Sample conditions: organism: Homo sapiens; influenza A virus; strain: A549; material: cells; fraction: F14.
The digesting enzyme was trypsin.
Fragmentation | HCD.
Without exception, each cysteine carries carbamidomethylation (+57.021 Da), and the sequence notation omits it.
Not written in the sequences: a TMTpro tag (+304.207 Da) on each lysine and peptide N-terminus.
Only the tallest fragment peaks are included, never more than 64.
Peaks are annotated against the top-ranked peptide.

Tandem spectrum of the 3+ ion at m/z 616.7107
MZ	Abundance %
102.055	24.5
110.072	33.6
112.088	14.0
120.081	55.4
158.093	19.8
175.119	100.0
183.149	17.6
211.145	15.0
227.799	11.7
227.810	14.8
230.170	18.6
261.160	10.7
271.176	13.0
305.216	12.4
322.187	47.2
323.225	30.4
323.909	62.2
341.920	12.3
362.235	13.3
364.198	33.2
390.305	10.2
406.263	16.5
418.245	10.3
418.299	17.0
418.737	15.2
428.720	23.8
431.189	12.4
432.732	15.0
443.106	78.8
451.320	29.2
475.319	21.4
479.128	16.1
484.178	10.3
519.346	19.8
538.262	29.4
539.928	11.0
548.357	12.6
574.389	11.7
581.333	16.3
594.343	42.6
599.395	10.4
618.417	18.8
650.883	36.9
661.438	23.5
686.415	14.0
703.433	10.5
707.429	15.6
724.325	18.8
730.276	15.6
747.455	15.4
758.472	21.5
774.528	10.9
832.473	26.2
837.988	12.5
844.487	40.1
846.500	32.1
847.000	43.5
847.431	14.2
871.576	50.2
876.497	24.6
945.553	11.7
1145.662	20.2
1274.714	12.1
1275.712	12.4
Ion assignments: -
Shortlist: unknown